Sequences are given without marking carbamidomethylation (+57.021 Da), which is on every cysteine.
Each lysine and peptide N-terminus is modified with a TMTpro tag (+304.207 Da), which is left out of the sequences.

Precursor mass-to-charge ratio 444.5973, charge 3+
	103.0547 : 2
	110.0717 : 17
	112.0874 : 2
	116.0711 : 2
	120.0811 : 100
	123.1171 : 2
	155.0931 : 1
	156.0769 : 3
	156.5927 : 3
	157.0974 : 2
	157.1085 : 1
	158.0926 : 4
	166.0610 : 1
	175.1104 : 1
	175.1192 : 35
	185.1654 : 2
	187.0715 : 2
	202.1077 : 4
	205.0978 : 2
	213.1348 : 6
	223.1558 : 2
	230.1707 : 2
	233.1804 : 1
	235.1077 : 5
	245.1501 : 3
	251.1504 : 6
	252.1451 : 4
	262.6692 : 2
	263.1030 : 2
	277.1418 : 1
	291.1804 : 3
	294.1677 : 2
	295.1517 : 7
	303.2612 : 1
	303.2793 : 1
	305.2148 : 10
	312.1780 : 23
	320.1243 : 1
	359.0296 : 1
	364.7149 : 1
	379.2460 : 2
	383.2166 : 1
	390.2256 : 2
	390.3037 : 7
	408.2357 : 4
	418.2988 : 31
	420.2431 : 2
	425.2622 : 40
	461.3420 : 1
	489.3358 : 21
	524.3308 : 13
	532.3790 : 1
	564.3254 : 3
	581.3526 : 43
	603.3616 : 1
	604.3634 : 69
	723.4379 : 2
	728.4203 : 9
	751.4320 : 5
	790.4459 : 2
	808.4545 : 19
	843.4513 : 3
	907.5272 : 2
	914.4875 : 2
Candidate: LADFGVLHR
Match confidence: very strong
Modified residues: only the fixed ones; Formula: C55[13C]7H99N15[15N]2O15; Theoretical neutral mass: 1330.7682 Da; Mass error: +1.4 ppm; Intensity explained: 92%; Backbone bonds with an ion: 8 of 8; Protein match: Threonine--tRNA ligase 1, cytoplasmic (TARS1, P26639); Position in protein: 434-442; Organism: Homo sapiens
Annotation: Imm-H at 110.0717, Imm-R-NH3 at 112.0874, Imm-F at 120.0811, y2++ at 156.5927, int GV at 157.0974, y1-H2O at 157.1085, y1-NH3 at 158.0926, y1 at 175.1192, int AD at 187.0715, int FG at 205.0978, y3++ at 213.1348, int LH-CO at 223.1558, int DF-CO at 235.1077, int LH at 251.1504, y4++ at 262.6692, int DF at 263.1030, y5++ at 291.1804, y2-H2O at 294.1677, y2-NH3 at 295.1517, cleaved tag at 305.2148, y2 at 312.1780, int DFG at 320.1243, y6++ at 364.7149, a1 at 390.3037, y3-NH3 at 408.2357, b1 at 418.2988, y3 at 425.2622, a2 at 461.3420, b2 at 489.3358, y4 at 524.3308, y5-NH3 at 564.3254, y5 at 581.3526, b3 at 604.3634, a4 at 723.4379, y6 at 728.4203, b4 at 751.4320, b5-H2O at 790.4459, b5 at 808.4545, y7 at 843.4513, b6 at 907.5272, y8 at 914.4875

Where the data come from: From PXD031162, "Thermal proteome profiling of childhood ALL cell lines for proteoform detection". The sample was sourced from Homo sapiens. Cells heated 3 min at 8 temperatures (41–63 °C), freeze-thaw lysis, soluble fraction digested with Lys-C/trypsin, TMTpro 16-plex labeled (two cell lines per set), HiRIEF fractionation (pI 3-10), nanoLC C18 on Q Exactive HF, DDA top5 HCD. Experimental condition: material: cells; health: childhood B cell precursor acute lymphoblastic leukemia; extract: soluble protein after heat treatment; fraction: 55. Protease used: trypsin. Tandem mass spectra were obtained on Q Exactive HF by means of HCD fragmentation.